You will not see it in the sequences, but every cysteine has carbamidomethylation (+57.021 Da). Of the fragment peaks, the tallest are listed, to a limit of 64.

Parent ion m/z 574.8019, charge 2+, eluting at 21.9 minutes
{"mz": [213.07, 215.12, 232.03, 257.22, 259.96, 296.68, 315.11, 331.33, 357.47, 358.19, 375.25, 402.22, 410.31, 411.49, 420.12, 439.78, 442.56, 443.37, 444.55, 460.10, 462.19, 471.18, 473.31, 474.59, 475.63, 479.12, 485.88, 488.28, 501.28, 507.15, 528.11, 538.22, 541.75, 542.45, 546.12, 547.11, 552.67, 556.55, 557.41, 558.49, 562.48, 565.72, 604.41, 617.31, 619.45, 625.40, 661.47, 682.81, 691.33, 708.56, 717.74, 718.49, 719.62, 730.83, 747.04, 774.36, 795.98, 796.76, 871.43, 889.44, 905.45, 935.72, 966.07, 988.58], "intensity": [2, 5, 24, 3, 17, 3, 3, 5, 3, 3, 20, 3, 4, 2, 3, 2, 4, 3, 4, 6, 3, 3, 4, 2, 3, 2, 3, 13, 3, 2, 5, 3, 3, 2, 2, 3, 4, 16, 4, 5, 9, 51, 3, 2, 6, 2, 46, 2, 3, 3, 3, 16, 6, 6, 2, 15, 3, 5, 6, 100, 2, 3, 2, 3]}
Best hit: CVDISTAAALK
Confidence in the match: 99%
Elemental formula: C48H85N13O17S
Monoisotopic mass: 1147.5907 Da
Explained intensity: 62%
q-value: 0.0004
Measured neutral mass: 1147.589 Da
Peaks accounted for: {"y4": 402.22, "y5": 473.31, "y7": 661.47, "y8": 774.36, "y10": 988.58, "b2": 259.96, "b3": 375.25, "b4": 488.28, "y6-H2O": 556.55, "a2": 232.03, "y9 or b9": 889.44, "precursor-H2O²⁺": 565.72}

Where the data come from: Species listed for the study: Acetobacterium wieringae and Anaerotignum neopropionicum DSM 3847. Experimental condition: strain: Acetobacterium wieringae strain JM + Anaerotignum neopropionicum DSM 3847; material: cell pellet; treatment: carbon monoxide with 20 mM acetate; medium: basal medium with 1 mM formate, 0.1 g/L yeast extract, 20 mM acetate, CO/N2/CO2 (50:30:20) headspace; time: day 4; extract: SDS lysate, in-gel trypsin digest; fraction: gel slice 2. Enzyme used for proteolysis: trypsin. Acquisition details: instrument LTQ Orbitrap, fragmentation CID. Fragment m/z values are accurate only to about 0.5.